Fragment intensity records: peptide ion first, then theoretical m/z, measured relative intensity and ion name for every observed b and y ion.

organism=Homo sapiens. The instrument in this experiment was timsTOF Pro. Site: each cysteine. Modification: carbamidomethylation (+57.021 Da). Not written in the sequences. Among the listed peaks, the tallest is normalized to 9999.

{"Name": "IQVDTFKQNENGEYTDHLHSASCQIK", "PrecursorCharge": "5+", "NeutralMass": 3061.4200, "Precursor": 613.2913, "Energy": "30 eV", "peak_list": {"242.150": [5497, "b2"], "388.255": [5288, "y3"], "537.783": [5712, "b9²⁺"], "557.293": [6215, "b5"], "590.798": [5859, "y10²⁺"], "602.304": [5073, "b10²⁺"], "648.312": [4499, "y11²⁺"], "698.836": [4929, "y12²⁺"], "706.355": [4428, "y6"], "780.367": [7572, "y13²⁺"], "793.387": [4284, "y7"], "844.888": [4570, "y14²⁺"], "873.399": [9999, "y15²⁺"], "930.421": [6498, "y16²⁺"], "930.446": [6000, "y8"], "1043.530": [3999, "y9"], "1051.964": [3215, "y18²⁺"], "1115.993": [3427, "y19²⁺"], "1180.589": [5000, "y10"], "1203.600": [1643, "b10"]}}

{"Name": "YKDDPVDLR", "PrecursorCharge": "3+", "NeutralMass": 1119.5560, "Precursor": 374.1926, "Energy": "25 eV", "peak_list": {"288.203": [5917, "y2"], "292.166": [4284, "b2"], "403.230": [7143, "y3"], "407.193": [8842, "b3"], "417.187": [3332, "b7²⁺"], "502.298": [4489, "y4"], "522.219": [9999, "b4"], "599.351": [680, "y5"], "619.272": [5917, "b5"]}}

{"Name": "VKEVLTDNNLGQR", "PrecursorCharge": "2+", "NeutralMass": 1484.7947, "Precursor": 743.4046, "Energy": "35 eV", "peak_list": {"228.171": [8217, "b2"], "357.213": [5351, "b3"], "360.199": [3376, "y3"], "456.282": [5097, "b4"], "473.283": [3820, "y4"], "569.366": [9999, "b5"], "587.326": [2038, "y5"], "670.413": [5732, "b6"], "701.369": [1592, "y6"], "816.396": [3376, "y7"], "899.483": [5478, "b8"], "917.444": [4458, "y8"], "1013.526": [4841, "b9"], "1030.528": [9042, "y9"], "1129.596": [3820, "y10"], "1258.639": [1656, "y11"]}}

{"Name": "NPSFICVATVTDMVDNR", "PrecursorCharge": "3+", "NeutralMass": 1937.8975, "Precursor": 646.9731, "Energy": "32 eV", "peak_list": {"289.162": [3935, "y2"], "299.135": [1329, "b3"], "317.652": [6752, "y5²⁺"], "404.189": [1437, "y3"], "425.690": [5693, "y7²⁺"], "446.203": [9574, "b4"], "475.224": [4841, "y8²⁺"], "503.257": [6596, "y4"], "559.287": [2712, "b5"], "561.266": [4096, "y10²⁺"], "634.298": [5746, "y5"], "719.318": [4414, "b6"], "749.325": [1915, "y6"], "818.387": [5161, "b7"], "850.372": [9999, "y7"], "889.424": [4626, "b8"], "949.441": [479, "y8"], "990.471": [2925, "b9"], "1050.488": [1915, "y9"], "1089.540": [532, "b10"], "1121.526": [479, "y10"]}}

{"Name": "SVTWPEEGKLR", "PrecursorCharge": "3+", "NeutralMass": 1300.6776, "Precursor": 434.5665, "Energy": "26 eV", "peak_list": {"237.163": [4702, "y4²⁺"], "288.155": [4965, "b3"], "366.206": [9203, "y6²⁺"], "414.732": [9999, "y7²⁺"], "416.298": [6025, "y3"], "473.319": [6752, "y4"], "507.772": [6821, "y8²⁺"], "571.287": [5097, "b5"], "602.362": [2915, "y5"], "731.405": [5893, "y6"], "828.457": [7021, "y7"]}}

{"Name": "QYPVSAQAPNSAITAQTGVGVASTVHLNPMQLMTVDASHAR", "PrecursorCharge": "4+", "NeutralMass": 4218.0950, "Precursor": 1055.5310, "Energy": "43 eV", "peak_list": {"292.129": [9999, "b2"], "383.215": [9429, "y3"], "389.182": [5452, "b3"], "488.250": [6817, "b4"], "541.284": [8064, "y5"], "646.320": [5908, "b6"], "656.311": [7269, "y6"], "680.329": [6817, "y12²⁺"], "755.379": [6473, "y7"], "774.378": [6586, "b7"], "845.415": [5565, "b8"], "856.427": [1136, "y8"], "960.483": [5000, "y17²⁺"], "1056.511": [6247, "b10"], "1090.041": [6704, "y20²⁺"], "1100.552": [6930, "y10"], "1168.086": [8177, "y22²⁺"], "1327.664": [9312, "b13"], "1396.203": [7612, "y27²⁺"]}}

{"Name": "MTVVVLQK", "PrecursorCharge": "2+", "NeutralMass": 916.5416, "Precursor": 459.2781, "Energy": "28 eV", "peak_list": {"388.255": [6635, "y3"], "487.324": [4455, "y4"], "586.392": [9999, "y5"], "685.461": [6088, "y6"], "786.508": [1637, "y7"]}}

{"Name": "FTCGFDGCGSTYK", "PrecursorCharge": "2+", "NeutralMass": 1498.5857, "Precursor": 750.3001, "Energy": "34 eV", "peak_list": {"411.224": [9999, "y3"], "555.277": [4370, "y5"], "728.271": [3642, "b6"], "772.329": [2583, "y7"], "887.356": [6157, "y8"], "1091.446": [4040, "y10"], "1251.477": [2119, "y11"]}}

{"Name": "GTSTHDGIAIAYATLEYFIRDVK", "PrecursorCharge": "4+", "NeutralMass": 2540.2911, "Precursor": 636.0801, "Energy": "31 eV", "peak_list": {"535.287": [5000, "y8²⁺"], "630.393": [6064, "y5"], "677.872": [4875, "y11²⁺"], "759.404": [6689, "y12²⁺"], "794.922": [9999, "y13²⁺"], "851.464": [4062, "y14²⁺"], "956.460": [5375, "b18²⁺"]}}